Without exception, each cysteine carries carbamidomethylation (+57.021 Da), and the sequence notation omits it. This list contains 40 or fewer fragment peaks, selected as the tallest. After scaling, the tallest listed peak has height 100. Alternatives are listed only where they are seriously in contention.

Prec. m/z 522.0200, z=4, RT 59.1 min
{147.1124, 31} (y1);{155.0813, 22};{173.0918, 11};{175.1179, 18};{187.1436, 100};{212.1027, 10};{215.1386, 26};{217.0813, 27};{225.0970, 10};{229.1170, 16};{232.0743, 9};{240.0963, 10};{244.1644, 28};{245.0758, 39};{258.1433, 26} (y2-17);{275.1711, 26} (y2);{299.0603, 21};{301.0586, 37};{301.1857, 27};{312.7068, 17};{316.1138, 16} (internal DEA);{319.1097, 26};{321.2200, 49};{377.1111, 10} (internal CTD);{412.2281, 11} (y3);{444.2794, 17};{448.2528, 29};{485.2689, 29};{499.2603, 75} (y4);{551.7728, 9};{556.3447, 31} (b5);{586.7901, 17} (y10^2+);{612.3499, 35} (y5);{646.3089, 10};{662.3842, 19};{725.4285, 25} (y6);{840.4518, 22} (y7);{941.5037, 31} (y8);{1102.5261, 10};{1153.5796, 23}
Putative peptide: KKVEALDEACTDLLSHQK
Probability: 99%
Next best: none close
Elemental formula: C88H149N25O31S | Precursor mass error: -3.0 ppm | Intensity explained: 35% | Bonds covered: 10 of 17 | From protein: Phosphorylase b kinase regulatory subunit alpha, skeletal muscle isoform (PHKA1, P46020) | Location: 835-852 | Organism: Homo sapiens

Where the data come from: The specimen is from Homo sapiens. Sample conditions: material: cultured cells; fraction: HILIC fraction 13. Enzyme used for proteolysis: trypsin. Fragmentation was carried out by HCD.